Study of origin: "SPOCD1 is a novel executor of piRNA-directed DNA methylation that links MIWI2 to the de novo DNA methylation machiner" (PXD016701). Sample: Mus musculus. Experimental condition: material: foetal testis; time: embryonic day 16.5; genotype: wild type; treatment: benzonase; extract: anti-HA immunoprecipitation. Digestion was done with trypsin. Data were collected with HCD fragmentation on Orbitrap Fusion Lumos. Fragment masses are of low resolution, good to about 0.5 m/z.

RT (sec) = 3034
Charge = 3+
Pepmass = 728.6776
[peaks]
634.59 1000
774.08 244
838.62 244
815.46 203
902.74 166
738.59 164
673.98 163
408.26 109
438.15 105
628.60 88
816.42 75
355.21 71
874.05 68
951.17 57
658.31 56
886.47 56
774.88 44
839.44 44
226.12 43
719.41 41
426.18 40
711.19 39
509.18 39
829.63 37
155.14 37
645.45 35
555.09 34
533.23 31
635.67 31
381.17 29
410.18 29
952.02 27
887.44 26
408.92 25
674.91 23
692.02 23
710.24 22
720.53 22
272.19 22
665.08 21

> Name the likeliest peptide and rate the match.
(pyro)-QTAPGAEAEGSTSQAPGKTEGAR (confident)

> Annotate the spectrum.
634.59 is y20+++, 774.08 is y16++, 838.62 is y17++, 815.46 is y8, 902.74 is y19++, 738.59 is y15++, 673.98 is y14++, 408.26 is y8++, 438.15 is b5, 628.60 is y20-H2O+++ or y20-NH3+++, 816.42 is y8 iso1, 874.05 is y18++, 951.17 is y20++, 886.47 is y9, 509.18 is b6, 645.45 is y13++, 533.23 is y5, 381.17 is b4, 410.18 is a5, 887.44 is y9 iso1